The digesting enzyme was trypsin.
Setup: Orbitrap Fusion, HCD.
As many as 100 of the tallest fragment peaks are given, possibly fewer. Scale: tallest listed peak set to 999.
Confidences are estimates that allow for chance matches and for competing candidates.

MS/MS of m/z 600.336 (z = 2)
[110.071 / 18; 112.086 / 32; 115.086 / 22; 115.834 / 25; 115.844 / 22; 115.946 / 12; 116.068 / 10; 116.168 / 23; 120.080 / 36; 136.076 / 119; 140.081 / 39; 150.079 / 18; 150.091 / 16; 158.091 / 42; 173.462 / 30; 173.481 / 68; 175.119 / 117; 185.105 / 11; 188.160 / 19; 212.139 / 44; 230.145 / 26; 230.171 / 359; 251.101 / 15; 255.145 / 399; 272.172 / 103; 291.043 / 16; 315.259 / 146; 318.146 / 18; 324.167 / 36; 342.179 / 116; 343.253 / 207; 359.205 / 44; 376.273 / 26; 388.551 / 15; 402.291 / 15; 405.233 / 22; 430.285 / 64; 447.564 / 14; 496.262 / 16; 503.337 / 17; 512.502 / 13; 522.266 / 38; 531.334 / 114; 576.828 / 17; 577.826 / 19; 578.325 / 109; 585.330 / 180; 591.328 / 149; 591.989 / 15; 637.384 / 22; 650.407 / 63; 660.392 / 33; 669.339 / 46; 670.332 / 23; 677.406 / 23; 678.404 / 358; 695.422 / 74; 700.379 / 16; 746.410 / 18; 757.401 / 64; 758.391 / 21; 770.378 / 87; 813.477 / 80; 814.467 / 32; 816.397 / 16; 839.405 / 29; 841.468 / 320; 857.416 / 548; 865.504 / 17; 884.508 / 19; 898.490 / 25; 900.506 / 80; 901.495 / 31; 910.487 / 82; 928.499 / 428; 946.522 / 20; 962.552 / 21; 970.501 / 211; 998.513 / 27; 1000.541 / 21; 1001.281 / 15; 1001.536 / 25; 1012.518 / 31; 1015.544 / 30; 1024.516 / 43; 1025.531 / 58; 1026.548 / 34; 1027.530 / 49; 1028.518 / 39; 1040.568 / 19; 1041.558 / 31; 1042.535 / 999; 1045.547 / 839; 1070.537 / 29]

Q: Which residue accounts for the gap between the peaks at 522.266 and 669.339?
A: Delta = 147.073; match: phenylalanine (F) (residue mass 147.068).

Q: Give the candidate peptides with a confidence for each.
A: (tmt)-ISTFYSPR
Estimated confidence: 99%

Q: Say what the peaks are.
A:
Imm-R-NH3: 112.086
Imm-F: 120.080
Imm-Y: 136.076
y1-NH3+: 158.091
y1+: 175.119
whole tag: 230.171
YS internal: 251.101
y2-NH3+: 255.145
y2+: 272.172
a1+: 315.259
y3-NH3+: 342.179
b1+: 343.253
y3+: 359.205
a2+: 402.291
b2+: 430.285
a3+: 503.337
y4+: 522.266
b3+: 531.334
parent-H2O++: 591.328
a4+: 650.407
b4-H2O+: 660.392
y5+: 669.339
b4+: 678.404
y6+: 770.378
a5+: 813.477
y7-H2O+: 839.405
b5+: 841.468
y7+: 857.416
a6+: 900.506
b6-H2O+: 910.487
b6+: 928.499

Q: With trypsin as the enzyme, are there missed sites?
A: The peptide contains none.

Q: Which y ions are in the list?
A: y1, y2, y3, y4, y5, y6 and y7.

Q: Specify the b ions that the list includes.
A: b1, b2, b3, b4, b5 and b6.